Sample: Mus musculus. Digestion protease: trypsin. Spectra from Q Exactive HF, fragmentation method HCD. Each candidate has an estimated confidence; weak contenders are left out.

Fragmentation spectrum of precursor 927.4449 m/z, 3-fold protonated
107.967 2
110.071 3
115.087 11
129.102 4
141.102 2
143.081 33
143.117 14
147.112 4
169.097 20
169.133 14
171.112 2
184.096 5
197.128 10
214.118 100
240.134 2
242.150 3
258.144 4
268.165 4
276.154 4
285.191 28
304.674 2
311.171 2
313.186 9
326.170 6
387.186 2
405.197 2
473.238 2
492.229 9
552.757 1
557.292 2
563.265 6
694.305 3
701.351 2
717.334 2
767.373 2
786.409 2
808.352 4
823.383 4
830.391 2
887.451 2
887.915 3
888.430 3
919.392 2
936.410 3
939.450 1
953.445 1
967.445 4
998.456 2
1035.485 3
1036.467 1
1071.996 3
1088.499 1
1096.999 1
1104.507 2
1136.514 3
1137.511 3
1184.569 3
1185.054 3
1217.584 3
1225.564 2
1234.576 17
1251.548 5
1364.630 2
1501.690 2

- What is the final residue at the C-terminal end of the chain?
  The residue is lysine (K).

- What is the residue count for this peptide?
  It contains 24 residues.

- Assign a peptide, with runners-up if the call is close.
  AAAVPVEFK(+100.02)EHHLSEVQNMASEEK
How sure: 99%

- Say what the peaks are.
  110.071: Imm-H; 115.087: a2; 129.102: y1-H2O; 143.081: b2; 143.117: AV-CO internal; 147.112: y1; 169.133: VP-CO internal; 171.112: AV internal; 197.128: VP internal; 214.118: b3; 242.150: AAV internal; 258.144: y2-H2O; 268.165: AVP internal; 276.154: y2; 285.191: a4; 313.186: b4; 326.170: PVE internal; 387.186: y3-H2O; 405.197: y3; 473.238: PVEF internal; 492.229: y4; 563.265: y5; 694.305: y6; 701.351: PVEFK(+100.02) internal; 808.352: y7; 830.391: PVEFK(+100.02)E internal; 936.410: y8; 998.456: y16^2; 1071.996: y17^2; 1136.514: y18^2; 1225.564: y20-H2O^2; 1234.576: y20^2; 1251.548: y11; 1364.630: y12; 1501.690: y13